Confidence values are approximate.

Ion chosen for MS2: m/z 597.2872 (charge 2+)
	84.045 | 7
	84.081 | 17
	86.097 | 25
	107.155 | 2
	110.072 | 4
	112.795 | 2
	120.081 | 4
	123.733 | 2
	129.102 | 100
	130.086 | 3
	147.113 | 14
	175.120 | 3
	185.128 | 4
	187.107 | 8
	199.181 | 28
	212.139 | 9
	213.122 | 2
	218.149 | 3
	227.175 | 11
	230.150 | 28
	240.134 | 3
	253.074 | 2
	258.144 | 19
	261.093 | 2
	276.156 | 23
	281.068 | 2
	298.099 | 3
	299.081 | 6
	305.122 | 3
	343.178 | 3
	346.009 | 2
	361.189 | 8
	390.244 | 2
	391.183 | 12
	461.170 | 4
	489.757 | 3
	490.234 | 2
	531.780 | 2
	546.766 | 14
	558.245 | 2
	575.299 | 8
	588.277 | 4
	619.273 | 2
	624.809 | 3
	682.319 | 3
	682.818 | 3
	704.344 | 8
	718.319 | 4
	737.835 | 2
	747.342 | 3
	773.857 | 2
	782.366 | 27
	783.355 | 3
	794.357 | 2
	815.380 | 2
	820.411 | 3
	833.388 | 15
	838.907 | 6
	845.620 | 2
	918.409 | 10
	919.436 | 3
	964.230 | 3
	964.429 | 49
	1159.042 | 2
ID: TKMEEAIDEK (99%)
Monoisotopic mass: 1192.5646 Da
Error: -3.9 ppm
Cleavages seen: 8 of 9
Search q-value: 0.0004
Order not shown by the fragments: A6-I7
Peak annotations:
y1-H2O+: 129.102
y8+: 964.429
b2+: 230.150
L/I immonium: 86.097
y2+: 276.156
y2-H2O+: 258.144
K-NH3 immonium: 84.081
y7+: 833.388
y9++: 546.766
y1+: 147.113
y3+: 391.183
b8+: 918.409
b2-H2O+: 212.139
y6+: 704.344
b3+: 361.189
y5+: 575.299
E-H2O immonium: 84.045
int. AI: 185.128
int. MEEA: 461.170
parent-H2O++: 588.277
y1-NH3+: 130.086
b3-H2O+: 343.178
y7-H2O+: 815.380
b2-NH3+: 213.122
b5+: 619.273
b4+: 490.234

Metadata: Species sampled: Psylliodes chrysocephalus. Sample details: material: whole body, adult females (pool of 4). Protease for the digest: trypsin. MS instrument: Q Exactive | fragmentation: HCD.